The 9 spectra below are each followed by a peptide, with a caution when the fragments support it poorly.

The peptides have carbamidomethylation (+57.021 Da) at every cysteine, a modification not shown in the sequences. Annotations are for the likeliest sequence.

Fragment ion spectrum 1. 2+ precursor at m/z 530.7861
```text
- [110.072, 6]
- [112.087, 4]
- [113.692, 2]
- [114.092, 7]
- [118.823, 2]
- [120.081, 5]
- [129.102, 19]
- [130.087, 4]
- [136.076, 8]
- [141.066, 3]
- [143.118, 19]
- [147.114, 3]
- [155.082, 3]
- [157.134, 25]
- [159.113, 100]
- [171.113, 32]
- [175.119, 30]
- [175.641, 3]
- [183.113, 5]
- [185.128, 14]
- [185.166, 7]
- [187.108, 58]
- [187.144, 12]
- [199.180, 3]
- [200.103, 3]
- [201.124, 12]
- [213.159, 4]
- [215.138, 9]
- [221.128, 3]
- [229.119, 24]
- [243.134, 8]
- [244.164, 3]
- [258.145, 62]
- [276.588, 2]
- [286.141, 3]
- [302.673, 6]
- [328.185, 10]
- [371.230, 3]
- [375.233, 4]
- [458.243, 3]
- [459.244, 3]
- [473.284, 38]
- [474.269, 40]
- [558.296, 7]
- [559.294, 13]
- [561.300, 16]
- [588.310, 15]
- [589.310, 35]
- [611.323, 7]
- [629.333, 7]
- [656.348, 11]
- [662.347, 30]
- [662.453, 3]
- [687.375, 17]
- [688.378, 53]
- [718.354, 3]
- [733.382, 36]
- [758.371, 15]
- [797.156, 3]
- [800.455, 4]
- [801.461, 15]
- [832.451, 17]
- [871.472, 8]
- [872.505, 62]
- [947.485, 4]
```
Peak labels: 175.119 [y1], 375.233 [y3], 561.300 [y5], 662.347 [y6], 733.382 [y7], 832.451 [y8], 947.485 [y9], 229.119 [b2], 328.185 [b3], 201.124 [a2], 112.087 [imm R-NH3]
Putative peptide: LDVATGETVR [high, 99%]
Mods: none
Theoretical neutral mass: 1059.5560 Da

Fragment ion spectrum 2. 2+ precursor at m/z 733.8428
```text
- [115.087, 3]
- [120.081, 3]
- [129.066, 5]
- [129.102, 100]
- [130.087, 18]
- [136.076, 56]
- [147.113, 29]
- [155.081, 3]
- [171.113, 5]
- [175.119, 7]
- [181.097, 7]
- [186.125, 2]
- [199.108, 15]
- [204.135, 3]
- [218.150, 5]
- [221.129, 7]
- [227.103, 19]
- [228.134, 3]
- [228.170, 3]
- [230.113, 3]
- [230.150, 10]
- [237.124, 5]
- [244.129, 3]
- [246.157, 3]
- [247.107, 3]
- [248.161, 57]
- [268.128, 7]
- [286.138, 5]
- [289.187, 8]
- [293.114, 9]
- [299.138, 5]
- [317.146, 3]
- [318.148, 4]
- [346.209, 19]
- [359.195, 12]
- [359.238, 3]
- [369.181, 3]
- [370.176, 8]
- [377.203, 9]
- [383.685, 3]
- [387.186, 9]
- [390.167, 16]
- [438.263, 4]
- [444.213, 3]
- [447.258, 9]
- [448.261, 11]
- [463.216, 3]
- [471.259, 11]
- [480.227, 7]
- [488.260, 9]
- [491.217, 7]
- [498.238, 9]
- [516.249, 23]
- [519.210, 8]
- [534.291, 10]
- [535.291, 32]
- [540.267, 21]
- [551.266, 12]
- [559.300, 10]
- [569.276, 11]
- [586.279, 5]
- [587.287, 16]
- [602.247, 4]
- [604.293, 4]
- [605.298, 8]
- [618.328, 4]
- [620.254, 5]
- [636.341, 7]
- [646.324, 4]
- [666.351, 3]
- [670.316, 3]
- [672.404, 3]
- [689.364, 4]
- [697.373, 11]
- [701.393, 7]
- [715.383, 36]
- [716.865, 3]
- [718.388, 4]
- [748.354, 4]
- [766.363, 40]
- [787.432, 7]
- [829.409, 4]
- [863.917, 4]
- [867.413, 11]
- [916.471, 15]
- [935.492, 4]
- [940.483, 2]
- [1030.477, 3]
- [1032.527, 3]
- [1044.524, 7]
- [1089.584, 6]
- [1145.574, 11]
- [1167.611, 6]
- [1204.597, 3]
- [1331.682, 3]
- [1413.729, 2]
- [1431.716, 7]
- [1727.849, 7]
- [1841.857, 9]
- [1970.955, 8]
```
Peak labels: 175.119 [y1], 246.157 [y2], 359.238 [y3], 672.404 [y6], 787.432 [y7], 916.471 [y8], 1044.524 [y9], 1145.574 [y10], 471.259 [y4-NH3]
Putative peptide: SSM[Oxidation]TQEDLAELAR [fairly high, 90%]
Mods: oxidation on M3
Theoretical neutral mass: 1465.6719 Da

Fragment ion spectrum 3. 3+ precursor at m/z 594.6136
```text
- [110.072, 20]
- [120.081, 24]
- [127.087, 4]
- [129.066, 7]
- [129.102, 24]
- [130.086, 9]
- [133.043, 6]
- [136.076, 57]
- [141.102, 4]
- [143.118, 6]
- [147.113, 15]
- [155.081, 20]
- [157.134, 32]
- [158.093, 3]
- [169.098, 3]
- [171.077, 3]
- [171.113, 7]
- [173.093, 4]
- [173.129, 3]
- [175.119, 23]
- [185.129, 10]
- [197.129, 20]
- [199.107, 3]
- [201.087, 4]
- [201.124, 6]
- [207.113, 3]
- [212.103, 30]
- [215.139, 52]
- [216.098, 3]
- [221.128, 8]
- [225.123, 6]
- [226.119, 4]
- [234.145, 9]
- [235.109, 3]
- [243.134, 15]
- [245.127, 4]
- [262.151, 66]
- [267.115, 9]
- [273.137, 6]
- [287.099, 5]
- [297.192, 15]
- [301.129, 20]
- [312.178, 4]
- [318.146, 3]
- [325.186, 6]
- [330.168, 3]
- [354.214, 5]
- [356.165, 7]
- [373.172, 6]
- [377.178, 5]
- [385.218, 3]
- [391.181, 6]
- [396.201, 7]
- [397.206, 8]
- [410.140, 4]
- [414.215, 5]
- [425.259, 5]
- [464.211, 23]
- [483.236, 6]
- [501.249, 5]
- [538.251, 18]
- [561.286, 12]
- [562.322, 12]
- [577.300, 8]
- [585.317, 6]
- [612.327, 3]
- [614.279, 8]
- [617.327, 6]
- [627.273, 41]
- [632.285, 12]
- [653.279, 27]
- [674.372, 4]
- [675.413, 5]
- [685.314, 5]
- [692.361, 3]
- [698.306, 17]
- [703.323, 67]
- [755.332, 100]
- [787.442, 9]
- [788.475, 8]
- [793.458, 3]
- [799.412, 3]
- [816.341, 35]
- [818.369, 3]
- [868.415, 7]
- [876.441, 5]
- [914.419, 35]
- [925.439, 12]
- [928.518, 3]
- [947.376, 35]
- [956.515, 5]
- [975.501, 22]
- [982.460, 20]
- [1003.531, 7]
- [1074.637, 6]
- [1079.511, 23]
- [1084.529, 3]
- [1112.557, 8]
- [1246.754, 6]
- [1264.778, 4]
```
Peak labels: 175.119 [y1], 262.151 [y2], 377.178 [y3], 464.211 [y4], 627.273 [y5], 698.306 [y6], 755.332 [y7], 868.415 [y8], 925.439 [y9], 982.460 [y10], 1079.511 [y11], 301.129 [b2], 414.215 [b3], 501.249 [b4], 632.285 [b5], 703.323 [b6], 914.419 [b9], 1084.529 [b11], 158.093 [y1-NH3], 245.127 [y2-NH3], 396.201 [b3-H2O], 483.236 [b4-H2O], 614.279 [b5-H2O], 685.314 [b6-H2O], 273.137 [a2], 127.087 [int(PG-CO)], 129.066 [int(GA)], 141.102 [int(AP-CO)], 143.118 [int(GL-CO)], 155.081 [int(PG)], 169.098 [int(AP)], 171.113 [int(GL)], 173.129 [int(LS-CO)], 201.124 [int(LS)], 207.113 [int(AY-CO)], 212.103 [int(PGG)], 226.119 [int(APG)], 235.109 [int(AY)], 325.186 [int(PGGL)], 110.072 [imm H], 136.076 [imm Y]
Putative peptide: HYLSMAPGGLGAYSDSR [high, 99%]
Mods: none
Theoretical neutral mass: 1780.8203 Da

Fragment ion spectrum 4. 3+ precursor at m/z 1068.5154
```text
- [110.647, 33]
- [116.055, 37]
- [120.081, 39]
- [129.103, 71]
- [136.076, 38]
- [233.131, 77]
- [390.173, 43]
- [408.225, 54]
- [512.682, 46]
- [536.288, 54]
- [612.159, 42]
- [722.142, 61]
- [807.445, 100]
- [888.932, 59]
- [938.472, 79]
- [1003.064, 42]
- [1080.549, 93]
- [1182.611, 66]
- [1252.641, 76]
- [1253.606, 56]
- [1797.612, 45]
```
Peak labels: 408.225 [y3], 536.288 [y4], 807.445 [y7], 938.472 [y8], 1080.549 [y10], 1252.641 [y12], 390.173 [b3], 129.103 [y1-H2O], 233.131 [a2], 120.081 [imm F], 136.076 [imm Y]
Putative peptide: M[Oxidation]IEAKPGIAFVEYGDEGQATAAMSALQNFK [low, 60%] or something else [low, 40%]

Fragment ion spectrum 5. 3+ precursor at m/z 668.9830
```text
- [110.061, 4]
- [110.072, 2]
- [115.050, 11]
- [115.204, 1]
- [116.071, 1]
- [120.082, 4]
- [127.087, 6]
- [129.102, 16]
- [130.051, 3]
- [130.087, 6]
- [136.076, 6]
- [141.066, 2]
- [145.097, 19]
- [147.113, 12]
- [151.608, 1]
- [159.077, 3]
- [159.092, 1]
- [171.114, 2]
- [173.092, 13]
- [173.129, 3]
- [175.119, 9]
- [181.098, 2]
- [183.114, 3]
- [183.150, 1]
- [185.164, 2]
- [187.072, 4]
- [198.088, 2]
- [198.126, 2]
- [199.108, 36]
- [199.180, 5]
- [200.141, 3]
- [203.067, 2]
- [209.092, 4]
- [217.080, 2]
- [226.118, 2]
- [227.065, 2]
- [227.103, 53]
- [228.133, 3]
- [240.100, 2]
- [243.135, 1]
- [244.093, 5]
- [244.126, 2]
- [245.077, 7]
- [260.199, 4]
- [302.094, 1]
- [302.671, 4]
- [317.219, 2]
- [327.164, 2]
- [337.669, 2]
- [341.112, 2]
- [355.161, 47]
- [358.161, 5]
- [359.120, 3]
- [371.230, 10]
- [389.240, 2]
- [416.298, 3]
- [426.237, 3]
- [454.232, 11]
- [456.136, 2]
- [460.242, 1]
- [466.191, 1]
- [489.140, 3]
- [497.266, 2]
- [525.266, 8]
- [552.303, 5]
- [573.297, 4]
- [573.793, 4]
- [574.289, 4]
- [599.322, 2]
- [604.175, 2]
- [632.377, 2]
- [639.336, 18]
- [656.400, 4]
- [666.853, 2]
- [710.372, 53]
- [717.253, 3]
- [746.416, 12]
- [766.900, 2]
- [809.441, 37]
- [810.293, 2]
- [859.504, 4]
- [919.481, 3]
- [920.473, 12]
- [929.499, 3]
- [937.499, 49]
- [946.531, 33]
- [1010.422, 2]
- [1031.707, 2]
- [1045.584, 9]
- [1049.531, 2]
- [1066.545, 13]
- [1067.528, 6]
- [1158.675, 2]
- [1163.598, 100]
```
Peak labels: 175.119 [y1], 416.298 [y3], 632.377 [y5], 746.416 [y6], 859.504 [y7], 946.531 [y8], 1158.675 [y10], 115.050 [b2], 244.093 [b3], 359.120 [b4], 200.141 [y3-NH3++], 929.499 [y8-NH3], 341.112 [b4-H2O], 456.136 [b5-H2O]
Putative peptide: GGEDDEDELVSLNTDLKR [fairly high, 90%]
Mods: none
Theoretical neutral mass: 2003.9284 Da

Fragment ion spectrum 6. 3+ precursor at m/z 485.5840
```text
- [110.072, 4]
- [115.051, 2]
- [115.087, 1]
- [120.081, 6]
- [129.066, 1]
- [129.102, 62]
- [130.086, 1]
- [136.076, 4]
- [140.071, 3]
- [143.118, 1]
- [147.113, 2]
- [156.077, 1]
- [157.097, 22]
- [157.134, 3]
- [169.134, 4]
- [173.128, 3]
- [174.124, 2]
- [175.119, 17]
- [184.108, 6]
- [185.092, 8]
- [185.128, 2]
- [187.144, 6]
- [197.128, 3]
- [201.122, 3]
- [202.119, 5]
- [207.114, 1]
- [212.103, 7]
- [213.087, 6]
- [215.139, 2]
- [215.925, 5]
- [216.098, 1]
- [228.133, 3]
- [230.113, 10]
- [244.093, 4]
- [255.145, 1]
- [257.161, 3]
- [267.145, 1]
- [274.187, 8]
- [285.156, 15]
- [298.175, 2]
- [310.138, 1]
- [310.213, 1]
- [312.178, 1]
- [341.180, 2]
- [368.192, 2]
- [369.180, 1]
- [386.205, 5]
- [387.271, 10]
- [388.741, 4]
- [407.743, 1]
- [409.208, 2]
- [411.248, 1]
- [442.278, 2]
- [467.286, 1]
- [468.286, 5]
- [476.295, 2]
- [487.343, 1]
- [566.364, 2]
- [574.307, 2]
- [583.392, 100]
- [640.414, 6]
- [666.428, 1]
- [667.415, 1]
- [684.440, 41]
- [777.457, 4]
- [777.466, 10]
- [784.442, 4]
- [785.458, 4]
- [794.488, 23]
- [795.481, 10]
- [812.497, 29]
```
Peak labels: 175.119 [y1], 312.178 [y2], 411.248 [y3], 574.307 [y4], 784.442 [y6], 115.051 [b2], 244.093 [b3], 216.098 [a3], 110.072 [imm H], 136.076 [imm Y]
Putative peptide: GGEALNEPLYVHR [fairly high, 90%]
Mods: none
Theoretical neutral mass: 1453.7314 Da

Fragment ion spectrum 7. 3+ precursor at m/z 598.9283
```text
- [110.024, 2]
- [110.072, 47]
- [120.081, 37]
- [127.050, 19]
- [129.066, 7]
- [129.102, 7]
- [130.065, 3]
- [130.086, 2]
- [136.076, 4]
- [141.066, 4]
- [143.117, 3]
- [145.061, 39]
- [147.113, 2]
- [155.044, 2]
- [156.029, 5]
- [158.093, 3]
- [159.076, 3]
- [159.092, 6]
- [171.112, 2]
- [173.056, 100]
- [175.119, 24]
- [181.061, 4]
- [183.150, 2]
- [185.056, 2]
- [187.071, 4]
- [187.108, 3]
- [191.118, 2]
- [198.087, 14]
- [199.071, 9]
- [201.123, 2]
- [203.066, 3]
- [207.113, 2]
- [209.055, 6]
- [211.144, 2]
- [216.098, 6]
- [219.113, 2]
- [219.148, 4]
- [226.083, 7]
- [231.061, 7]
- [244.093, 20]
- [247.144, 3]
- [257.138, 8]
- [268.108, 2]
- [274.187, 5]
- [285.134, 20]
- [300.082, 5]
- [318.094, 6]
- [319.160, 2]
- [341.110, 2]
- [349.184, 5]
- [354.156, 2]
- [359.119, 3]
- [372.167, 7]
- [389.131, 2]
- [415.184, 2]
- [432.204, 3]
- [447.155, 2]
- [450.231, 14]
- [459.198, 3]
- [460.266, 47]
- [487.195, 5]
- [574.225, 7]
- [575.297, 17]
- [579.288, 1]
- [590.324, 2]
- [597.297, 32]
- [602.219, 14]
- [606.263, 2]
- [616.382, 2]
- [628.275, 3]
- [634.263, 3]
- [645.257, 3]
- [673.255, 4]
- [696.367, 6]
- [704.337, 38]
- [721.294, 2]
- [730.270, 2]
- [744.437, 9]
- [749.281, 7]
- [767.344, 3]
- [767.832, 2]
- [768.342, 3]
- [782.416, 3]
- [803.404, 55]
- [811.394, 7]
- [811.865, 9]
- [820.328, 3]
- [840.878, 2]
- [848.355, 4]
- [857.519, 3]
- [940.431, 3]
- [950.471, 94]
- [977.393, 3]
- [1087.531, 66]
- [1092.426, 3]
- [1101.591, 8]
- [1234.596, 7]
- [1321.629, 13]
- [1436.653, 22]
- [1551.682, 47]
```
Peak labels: 175.119 [y1], 274.187 [y2], 460.266 [y3], 575.297 [y4], 704.337 [y5], 803.404 [y6], 950.471 [y7], 1087.531 [y8], 1234.596 [y9], 1321.629 [y10], 1436.653 [y11], 1551.682 [y12], 811.865 [y13++], 173.056 [b2], 244.093 [b3], 359.119 [b4], 158.093 [y1-NH3], 767.344 [y12-H2O++], 767.832 [y12-NH3++], 155.044 [b2-H2O], 226.083 [b3-H2O], 341.110 [b4-H2O], 145.061 [a2], 216.098 [a3], 129.066 [int(GA)], 159.076 [int(AD-CO)], 185.056 [int(DS-H2O)], 187.071 [int(AD)], 203.066 [int(DS)], 219.148 [int(FV-CO)], 231.061 [int(DD)], 247.144 [int(FV)], 257.138 [int(FH-CO)], 285.134 [int(FH)], 300.082 [int(DDS-H2O)], 318.094 [int(DDS)], 354.156 [int(SFH-H2O)], 372.167 [int(SFH)], 389.131 [int(ADDS)], 432.204 [int(FHF)], 487.195 [int(DSFH)], 110.072 [imm H], 120.081 [imm F], 159.092 [imm W]
Putative peptide: DGADDSFHFVEDWVR [high, 99%]
Mods: none
Theoretical neutral mass: 1793.7645 Da

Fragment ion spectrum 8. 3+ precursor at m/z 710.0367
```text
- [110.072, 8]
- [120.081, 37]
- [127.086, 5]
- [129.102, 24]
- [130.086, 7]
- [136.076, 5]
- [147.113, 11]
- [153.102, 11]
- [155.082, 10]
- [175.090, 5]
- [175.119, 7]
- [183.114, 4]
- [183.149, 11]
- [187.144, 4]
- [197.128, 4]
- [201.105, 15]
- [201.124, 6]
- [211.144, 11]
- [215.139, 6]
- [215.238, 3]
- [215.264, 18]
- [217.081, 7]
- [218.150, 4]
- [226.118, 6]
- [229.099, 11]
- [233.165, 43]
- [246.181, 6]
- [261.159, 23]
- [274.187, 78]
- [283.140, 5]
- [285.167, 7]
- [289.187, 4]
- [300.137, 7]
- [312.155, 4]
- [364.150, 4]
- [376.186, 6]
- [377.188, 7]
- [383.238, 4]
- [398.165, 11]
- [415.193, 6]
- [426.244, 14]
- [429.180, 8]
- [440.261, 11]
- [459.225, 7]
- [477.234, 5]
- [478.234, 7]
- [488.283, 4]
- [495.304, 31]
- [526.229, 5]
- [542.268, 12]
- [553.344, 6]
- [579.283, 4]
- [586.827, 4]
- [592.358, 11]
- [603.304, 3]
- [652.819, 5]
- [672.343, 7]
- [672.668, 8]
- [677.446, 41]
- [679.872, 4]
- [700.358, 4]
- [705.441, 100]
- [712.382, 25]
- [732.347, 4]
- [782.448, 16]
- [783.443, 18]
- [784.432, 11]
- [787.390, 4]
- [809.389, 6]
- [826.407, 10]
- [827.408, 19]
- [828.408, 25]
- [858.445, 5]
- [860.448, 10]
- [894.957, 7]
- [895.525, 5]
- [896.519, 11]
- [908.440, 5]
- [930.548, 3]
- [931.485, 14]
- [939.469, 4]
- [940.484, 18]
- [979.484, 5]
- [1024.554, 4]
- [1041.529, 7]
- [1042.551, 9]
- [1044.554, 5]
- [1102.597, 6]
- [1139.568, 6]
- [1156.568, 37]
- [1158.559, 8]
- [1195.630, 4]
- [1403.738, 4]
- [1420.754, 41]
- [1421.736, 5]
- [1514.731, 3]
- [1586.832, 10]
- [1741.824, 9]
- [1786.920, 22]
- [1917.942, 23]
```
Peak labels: 175.119 [y1], 274.187 [y2], 488.283 [y4], 603.304 [y5], 732.347 [y6], 860.448 [y7], 931.485 [y8], 1044.554 [y9], 586.827 [y10++], 679.872 [y12++], 1586.832 [y14], 858.445 [y15++], 1786.920 [y16], 1917.942 [y17], 672.343 [y18+++], 211.144 [b2], 542.268 [b5], 183.149 [a2]
Putative peptide: IPMAEIDADKLAKEDVDVR [high, 99%]
Mods: none
Theoretical neutral mass: 2127.0882 Da

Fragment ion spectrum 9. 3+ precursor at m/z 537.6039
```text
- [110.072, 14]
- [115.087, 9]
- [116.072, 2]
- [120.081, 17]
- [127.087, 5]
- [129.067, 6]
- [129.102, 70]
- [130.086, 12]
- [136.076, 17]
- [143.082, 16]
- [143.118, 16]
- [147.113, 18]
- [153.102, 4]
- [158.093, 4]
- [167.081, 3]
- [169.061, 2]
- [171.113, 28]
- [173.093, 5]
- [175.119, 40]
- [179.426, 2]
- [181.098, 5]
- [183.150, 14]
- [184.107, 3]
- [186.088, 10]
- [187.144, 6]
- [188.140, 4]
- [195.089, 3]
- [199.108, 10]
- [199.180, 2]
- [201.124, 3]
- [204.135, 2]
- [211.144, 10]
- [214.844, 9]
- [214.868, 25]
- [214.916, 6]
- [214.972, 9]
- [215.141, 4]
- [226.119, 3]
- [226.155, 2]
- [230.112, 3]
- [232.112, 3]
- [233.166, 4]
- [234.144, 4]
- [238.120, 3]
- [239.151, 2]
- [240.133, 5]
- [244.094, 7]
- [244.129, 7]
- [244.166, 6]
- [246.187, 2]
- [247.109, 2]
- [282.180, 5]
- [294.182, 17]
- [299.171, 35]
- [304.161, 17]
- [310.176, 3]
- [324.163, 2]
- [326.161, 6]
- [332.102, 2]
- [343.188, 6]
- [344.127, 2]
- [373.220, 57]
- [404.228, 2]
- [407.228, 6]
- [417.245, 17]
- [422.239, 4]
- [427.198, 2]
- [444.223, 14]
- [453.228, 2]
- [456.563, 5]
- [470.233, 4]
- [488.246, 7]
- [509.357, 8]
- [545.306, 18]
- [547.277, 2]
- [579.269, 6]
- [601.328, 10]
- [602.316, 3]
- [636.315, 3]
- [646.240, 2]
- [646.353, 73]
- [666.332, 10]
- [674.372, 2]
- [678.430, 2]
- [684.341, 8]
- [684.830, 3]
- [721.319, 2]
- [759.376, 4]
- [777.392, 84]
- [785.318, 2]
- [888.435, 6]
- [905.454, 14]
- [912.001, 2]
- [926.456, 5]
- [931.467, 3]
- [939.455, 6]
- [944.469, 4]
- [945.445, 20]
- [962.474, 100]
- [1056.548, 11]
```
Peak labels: 175.119 [y1], 373.220 [y3], 488.246 [y4], 601.328 [y5], 470.233 [y9++], 579.269 [y11++], 684.341 [y13++], 456.563 [y13+++], 143.082 [b2], 244.129 [b3], 158.093 [y1-NH3], 226.119 [b3-H2O], 115.087 [a2], 282.180 [int(PLA)], 110.072 [imm H]
Putative peptide: AATPLAM[Oxidation]GSGHIDPTR [high, 99%]
Mods: oxidation on M7
Theoretical neutral mass: 1609.7882 Da

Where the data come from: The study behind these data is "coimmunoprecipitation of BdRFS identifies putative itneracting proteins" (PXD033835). The sample was taken from Brachypodium distachyon. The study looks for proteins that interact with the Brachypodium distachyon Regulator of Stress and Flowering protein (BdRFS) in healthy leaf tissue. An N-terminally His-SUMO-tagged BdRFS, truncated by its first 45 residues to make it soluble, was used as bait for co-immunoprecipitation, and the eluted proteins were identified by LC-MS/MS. The proteins underwent trypsin digestion. These spectra were measured on Q Exactive HF. Peaks come from MaxQuant's processed lists, in which most multiply charged fragments are given as 1+.